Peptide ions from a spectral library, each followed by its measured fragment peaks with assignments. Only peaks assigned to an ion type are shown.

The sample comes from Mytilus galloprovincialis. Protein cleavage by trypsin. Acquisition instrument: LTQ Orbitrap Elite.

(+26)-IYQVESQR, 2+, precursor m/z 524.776
101.070;77 (imm(Q))
102.055;57 (imm(E))
112.087;27 (imm(R-NH3))
112.112;524 (a1)
136.076;173 (imm(Y))
158.092;94 (y1-NH3)
175.119;352 (y1)
201.124;46 (internal-VE-CO)
211.107;43 (internal-VE-H2O)
216.098;136 (internal-SQ)
229.118;51 (internal-VE)
275.175;999 (a2)
286.151;121 (y2-NH3)
292.129;54 (internal-YQ)
303.169;118 (b2)
372.197;27 (y3-H2O)
373.183;103 (y3-NH3)
390.209;214 (y3)
501.241;54 (y4-H2O)
502.226;49 (y4-NH3)
519.252;215 (y4)
618.320;417 (y5)
909.440;82 (y7)
Chance of being right: 90%

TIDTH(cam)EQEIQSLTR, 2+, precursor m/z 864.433
101.071;102 (imm(Q))
158.092;51 (y1-NH3)
175.119;315 (y1)
187.144;785 (a2)
215.139;162 (b2)
240.098;61 (internal-EQ-H2O)
258.109;91 (internal-EQ)
259.140;135 (y2-NH3)
268.141;64 (internal-TH(cam)-CO)
276.166;84 (y2)
278.124;54 (internal-TH(cam)-H2O)
296.135;304 (internal-TH(cam))
324.130;125 (internal-H(cam)E)
330.166;139 (b3)
369.140;65 (internal-EQE-H2O)
387.151;101 (internal-EQE)
411.162;86 (internal-DTH(cam))
476.283;86 (y4)
540.204;67 (internal-DTH(cam)E)
581.232;77 (internal-H(cam)EQE)
597.299;124 (a5)
604.344;126 (y5)
625.295;90 (b5)
717.425;207 (y6)
754.335;66 (b6)
846.464;153 (y7)
956.516;74 (y8-H2O)
957.494;98 (y8-NH3)
974.526;522 (y8)
1011.435;90 (b8)
1085.561;172 (y9-H2O)
1086.546;88 (y9-NH3)
1103.568;999 (y9)
1297.648;164 (y10)
Chance of being right: 90%